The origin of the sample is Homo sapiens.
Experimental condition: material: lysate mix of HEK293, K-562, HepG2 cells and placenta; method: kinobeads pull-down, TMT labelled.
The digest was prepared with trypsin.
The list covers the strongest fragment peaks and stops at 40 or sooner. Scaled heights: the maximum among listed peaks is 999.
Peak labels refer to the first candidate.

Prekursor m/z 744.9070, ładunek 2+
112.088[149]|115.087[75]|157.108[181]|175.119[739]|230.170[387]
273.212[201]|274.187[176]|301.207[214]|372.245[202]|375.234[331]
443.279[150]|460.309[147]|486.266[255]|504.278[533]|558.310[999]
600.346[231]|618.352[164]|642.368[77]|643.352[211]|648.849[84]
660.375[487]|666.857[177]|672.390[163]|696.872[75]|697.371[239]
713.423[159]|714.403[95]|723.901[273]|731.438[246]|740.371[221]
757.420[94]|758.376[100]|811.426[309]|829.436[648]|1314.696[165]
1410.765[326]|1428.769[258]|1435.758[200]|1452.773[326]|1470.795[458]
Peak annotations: 175.119 -> y1; 274.187 -> y2; 375.234 -> y3; 504.278 -> y4; 660.375 -> y5; 301.207 -> b1; 372.245 -> b2; 443.279 -> b3; 558.310 -> b4; 714.403 -> b5; 829.436 -> b6; 1314.696 -> b10; 157.108 -> y1-H2O; 486.266 -> y4-H2O; 642.368 -> y5-H2O; 643.352 -> y5-NH3; 758.376 -> y6-NH3; 811.426 -> b6-H2O; 648.849 -> b10-H2O²⁺; 273.212 -> a1; 112.088 -> R-NH3 immonium; 230.170 -> whole tag
Proposed peptide: (+229.16)-AAADRDRETVR
ID confidence: confident
Mods: a TMT 6/10/11-plex tag on the N-terminus | Precursor mass error: -0.9 ppm | Explained intensity: 64% | Backbone bonds with an ion: 10 of 10 | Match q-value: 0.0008 | From protein: Atypical kinase COQ8A, mitochondrial (COQ8A, Q8NI60) | Protein's organism: Homo sapiens | Precursor neutral mass: 1487.799 Da | Stretches of unproven order: none